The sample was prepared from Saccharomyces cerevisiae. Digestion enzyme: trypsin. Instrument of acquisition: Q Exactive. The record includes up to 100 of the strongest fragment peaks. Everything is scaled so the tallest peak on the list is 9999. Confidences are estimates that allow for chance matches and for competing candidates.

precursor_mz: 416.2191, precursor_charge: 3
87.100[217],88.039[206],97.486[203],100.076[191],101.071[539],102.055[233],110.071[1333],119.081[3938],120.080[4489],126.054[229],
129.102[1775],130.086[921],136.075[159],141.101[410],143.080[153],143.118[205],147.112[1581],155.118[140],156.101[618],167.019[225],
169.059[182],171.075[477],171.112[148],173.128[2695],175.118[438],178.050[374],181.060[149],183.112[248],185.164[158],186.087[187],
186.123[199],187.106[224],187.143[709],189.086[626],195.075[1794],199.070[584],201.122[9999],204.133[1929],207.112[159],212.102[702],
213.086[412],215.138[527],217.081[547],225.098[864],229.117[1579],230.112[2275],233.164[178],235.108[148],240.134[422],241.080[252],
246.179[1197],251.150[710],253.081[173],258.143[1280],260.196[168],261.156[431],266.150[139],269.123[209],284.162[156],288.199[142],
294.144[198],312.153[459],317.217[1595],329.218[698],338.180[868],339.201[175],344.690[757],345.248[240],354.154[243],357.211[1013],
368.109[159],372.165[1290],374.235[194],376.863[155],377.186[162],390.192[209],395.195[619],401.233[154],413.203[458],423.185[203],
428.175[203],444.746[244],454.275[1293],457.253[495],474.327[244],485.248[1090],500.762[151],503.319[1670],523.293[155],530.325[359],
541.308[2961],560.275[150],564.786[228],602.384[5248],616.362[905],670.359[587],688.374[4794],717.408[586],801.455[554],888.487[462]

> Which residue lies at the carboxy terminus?
Lysine, symbol K.

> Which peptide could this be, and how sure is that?
TQESIFSHIGK, 99%

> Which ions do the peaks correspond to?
{"147.112": "y1", "204.133": "y2", "317.217": "y3", "454.275": "y4", "541.308": "y5", "688.374": "y6", "344.690": "y6++", "801.455": "y7", "401.233": "y7++", "888.487": "y8", "444.746": "y8++", "230.112": "b2", "129.102": "y1-H2O", "130.086": "y1-NH3", "186.123": "y2-H2O", "187.106": "y2-NH3", "523.293": "y5-H2O", "670.359": "y6-H2O", "564.786": "y10-NH3++", "212.102": "b2-H2O", "213.086": "b2-NH3", "428.175": "b4-H2O", "338.180": "internal SHI", "354.154": "internal FSH-H2O", "372.165": "internal FSH", "485.248": "internal IFSH", "101.071": "immonium Q", "102.055": "immonium E", "110.071": "immonium H", "120.080": "immonium F"}

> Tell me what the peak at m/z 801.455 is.
The peak at m/z 801.455 is assigned to y7, which represents the last 7 residues (IFSHIGK), charge 1+.

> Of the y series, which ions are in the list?
y1, y2, y3, y4, y5, y6, y7 and y8.

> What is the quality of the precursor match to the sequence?
Error +0.1 ppm vs. calculated m/z 416.2191.